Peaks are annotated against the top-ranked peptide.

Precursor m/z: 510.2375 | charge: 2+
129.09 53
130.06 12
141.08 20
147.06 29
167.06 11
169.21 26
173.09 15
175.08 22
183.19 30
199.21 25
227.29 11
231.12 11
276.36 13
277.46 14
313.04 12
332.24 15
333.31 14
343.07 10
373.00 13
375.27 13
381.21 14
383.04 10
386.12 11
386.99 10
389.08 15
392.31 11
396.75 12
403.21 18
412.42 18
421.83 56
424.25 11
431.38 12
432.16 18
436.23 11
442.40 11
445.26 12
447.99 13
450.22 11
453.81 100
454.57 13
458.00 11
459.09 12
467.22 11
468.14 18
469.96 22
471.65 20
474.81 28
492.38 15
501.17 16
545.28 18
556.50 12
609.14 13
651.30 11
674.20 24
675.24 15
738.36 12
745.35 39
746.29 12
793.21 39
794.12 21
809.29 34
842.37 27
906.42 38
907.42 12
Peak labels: 129.09 is y(1)-H2O; 147.06 is y(1); 183.19 is a(2); 453.81 is y(8)^2; 501.17 is parent-H2O^2; 609.14 is y(5); 738.36 is y(6); 809.29 is y(7); 906.42 is y(8); 907.42 is y(8) 13C
Best hit: LPAEM[Oxidation]EGEK (prob. 99%)
Mods: oxidation on M5 | Molecular formula: C42H70N10O17S | Calculated mass: 1018.4641 Da | Precursor mass error: -3.6 ppm | Observed mass: 1018.460 Da

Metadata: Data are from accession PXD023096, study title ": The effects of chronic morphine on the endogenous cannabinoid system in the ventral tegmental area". Sample organism: Rattus norvegicus. Sample details: strain: Sprague Dawley; material: ventral tegmental area tissue; extract: RIPA lysate, SDS-PAGE in-gel trypsin digest. Tandem mass spectra were obtained on Orbitrap Fusion Lumos. Expect fragment mass errors of up to 0.5 m/z.